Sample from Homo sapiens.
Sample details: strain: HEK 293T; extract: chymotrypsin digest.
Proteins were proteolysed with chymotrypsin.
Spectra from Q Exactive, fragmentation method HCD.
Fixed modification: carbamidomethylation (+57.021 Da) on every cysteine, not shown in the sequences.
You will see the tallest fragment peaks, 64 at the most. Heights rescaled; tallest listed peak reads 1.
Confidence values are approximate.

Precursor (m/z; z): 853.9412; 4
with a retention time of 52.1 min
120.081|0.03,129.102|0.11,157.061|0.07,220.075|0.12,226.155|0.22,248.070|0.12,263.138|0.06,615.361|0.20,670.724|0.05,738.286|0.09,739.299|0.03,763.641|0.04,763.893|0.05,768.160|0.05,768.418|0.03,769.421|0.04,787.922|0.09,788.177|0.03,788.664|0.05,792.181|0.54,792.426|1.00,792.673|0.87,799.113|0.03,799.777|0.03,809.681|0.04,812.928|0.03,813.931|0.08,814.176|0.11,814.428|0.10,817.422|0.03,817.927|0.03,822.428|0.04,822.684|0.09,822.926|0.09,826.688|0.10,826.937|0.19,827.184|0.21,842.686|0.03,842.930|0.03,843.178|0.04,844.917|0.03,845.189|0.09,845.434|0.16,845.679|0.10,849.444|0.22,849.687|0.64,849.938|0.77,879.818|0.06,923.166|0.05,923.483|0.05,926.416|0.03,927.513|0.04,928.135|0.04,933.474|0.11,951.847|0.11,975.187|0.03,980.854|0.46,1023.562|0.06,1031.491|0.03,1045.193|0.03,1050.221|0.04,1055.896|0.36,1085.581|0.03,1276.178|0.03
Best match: CSPKSSENQGTVERGSFPLPQLRLEPRVPF
ID confidence: good
Chemical formula: C149H238N44O46S
Intensity explained: 70%
Source protein: Protein PRRC2B (PRRC2B, Q5JSZ5)
Location: 287-316
Protein's organism: Homo sapiens
Measured neutral mass: 3411.736 Da
Cleavage: one end was not made by the enzyme
Interpreted peaks:
120.081|0.03 imm(F),129.102|0.11 ?,157.061|0.07 ?,220.075|0.12 a2,226.155|0.22 ?,248.070|0.12 b2,263.138|0.06 y2,615.361|0.20 y5,670.724|0.05 ?,738.286|0.09 ?,739.299|0.03 ?,763.641|0.04 ?,763.893|0.05 ?,768.160|0.05 ?,768.418|0.03 ?,769.421|0.04 ?,787.922|0.09 ?,788.177|0.03 ?,788.664|0.05 ?,792.181|0.54 y28^4,792.426|1.00 y28^4 13C,792.673|0.87 y28^4 13C2,799.113|0.03 y21^3,799.777|0.03 ?,809.681|0.04 ?,812.928|0.03 ?,813.931|0.08 y29^4,814.176|0.11 y29^4 13C,814.428|0.10 y29^4 13C2,817.422|0.03 ?,817.927|0.03 ?,822.428|0.04 ?,822.684|0.09 ?,822.926|0.09 ?,826.688|0.10 ?,826.937|0.19 ?,827.184|0.21 ?,842.686|0.03 ?,842.930|0.03 ?,843.178|0.04 ?,844.917|0.03 ?,845.189|0.09 ?,845.434|0.16 ?,845.679|0.10 ?,849.444|0.22 precursor-H2O^4,849.687|0.64 precursor-NH3^4,849.938|0.77 precursor-NH3^4 13C,879.818|0.06 y23^3,923.166|0.05 ?,923.483|0.05 ?,926.416|0.03 b17^2,927.513|0.04 ?,928.135|0.04 ?,933.474|0.11 b25^3,951.847|0.11 y25^3,975.187|0.03 ?,980.854|0.46 y26^3,1023.562|0.06 y27^3,1031.491|0.03 b19^2,1045.193|0.03 ?,1050.221|0.04 ?,1055.896|0.36 y28^3,1085.581|0.03 ?,1276.178|0.03 ?